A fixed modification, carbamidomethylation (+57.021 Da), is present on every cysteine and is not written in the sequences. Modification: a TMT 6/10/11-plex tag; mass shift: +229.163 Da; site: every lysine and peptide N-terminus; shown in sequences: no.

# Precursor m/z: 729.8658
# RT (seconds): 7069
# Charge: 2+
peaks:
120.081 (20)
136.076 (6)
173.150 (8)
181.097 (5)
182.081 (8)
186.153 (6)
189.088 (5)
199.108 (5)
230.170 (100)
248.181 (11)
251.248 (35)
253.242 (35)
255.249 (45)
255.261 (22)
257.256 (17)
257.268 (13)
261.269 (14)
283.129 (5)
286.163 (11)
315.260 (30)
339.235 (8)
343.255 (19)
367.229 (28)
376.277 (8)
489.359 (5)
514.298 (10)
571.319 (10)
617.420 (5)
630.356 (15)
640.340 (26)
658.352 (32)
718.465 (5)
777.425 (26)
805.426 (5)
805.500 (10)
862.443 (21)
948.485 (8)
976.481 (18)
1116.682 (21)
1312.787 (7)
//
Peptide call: HFGSFGNLSTY (99%)
Mods: only the fixed ones | Mass error: +1.9 ppm | Backbone bonds with an ion: 9 of 10 | From protein: Hemoglobin subunit epsilon 1 (A0A3Q2GKV3) | Protein positions: 42-52 | Protein's organism: Cyprinodon variegatus | Peptide ends: one end was not made by the enzyme
Peaks accounted for: {"y(1)": 182.081, "y(2)": 283.129, "b(1)": 367.229, "b(2)": 514.298, "b(3)": 571.319, "b(4)": 658.352, "b(5)": 805.426, "b(6)": 862.443, "b(7)": 976.481, "b(4)-H2O": 640.340, "a(1)": 339.235, "a(4)": 630.356, "a(5)": 777.425, "a(7)": 948.485, "imm(F)": 120.081, "imm(Y)": 136.076, "intact tag": 230.170}

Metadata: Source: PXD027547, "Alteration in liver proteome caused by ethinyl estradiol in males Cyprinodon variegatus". Sample species: Cyprinodon variegatus. The sample: run type: fraction series; material: liver; sex: male; TMT mix: 5 ethinyl estradiol 100 ng/L pools and 5 solvent control (DMSO) pools; time: 7 days exposure. Protease used: trypsin. Tandem mass spectra were obtained on LTQ Orbitrap Elite.